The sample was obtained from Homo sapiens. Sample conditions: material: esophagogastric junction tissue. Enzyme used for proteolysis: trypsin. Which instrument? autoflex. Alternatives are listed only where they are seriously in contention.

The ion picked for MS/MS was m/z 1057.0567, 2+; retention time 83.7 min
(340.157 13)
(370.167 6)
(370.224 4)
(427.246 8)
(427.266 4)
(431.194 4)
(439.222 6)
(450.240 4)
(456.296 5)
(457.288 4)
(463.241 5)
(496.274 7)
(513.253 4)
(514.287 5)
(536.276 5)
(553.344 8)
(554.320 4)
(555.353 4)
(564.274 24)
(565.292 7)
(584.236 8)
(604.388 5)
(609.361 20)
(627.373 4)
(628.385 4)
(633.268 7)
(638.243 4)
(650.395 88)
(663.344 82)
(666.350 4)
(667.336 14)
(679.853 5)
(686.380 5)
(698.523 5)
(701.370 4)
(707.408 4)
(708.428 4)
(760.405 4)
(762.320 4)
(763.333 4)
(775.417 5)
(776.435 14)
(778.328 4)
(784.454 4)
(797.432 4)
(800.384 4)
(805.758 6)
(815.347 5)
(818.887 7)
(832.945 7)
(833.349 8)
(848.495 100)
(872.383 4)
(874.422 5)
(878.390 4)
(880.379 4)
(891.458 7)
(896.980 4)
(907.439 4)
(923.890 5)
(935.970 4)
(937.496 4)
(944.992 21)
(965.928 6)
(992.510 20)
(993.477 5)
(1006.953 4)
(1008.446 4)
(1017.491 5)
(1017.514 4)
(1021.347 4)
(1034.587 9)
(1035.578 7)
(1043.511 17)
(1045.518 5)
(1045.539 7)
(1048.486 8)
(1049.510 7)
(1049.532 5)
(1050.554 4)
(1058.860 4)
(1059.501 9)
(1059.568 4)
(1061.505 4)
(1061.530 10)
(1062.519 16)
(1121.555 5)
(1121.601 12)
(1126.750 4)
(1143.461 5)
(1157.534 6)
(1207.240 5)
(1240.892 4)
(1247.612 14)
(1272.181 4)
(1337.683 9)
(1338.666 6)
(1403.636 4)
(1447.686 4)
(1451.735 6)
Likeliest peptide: [-17.0265]-QLPQNVLDTSWPTPPPALR [0.99]
Modified residues: cyclisation to pyroglutamate on the N-terminus
Elemental formula: C97H149N25O28
Theoretical neutral mass: 2112.1004 Da
Matched intensity: 52%
Bond coverage: 12 of 18
Protein: Unconventional myosin-Ic (MYO1C, O00159)
Protein positions: 823-841
Protein's organism: Homo sapiens
Measured neutral mass: 2112.099 Da
Stretches of unproven order: Q1-L2, P3-Q4, P12-T13, P16-R19
Identified fragments:
450.24 b4
456.30 y4
553.34 y5
564.27 b5
650.40 y6
663.34 b6
667.34 internal PQNVLD
775.42 y14++
776.44 b7
848.50 y8
874.42 b8-NH3
891.46 b8
944.99 y17++
992.51 b9
1034.59 y9
1061.53 b10-H2O
1062.52 b10-NH3
1121.60 y10
1247.61 b11-H2O
1337.68 y12
Probably co-isolated: DVVLSIVNDLTIAESNC[+57.0215]PR (2+, m/z 1058.04): b5 514.29, b6 627.37, y6 762.32, y7 833.35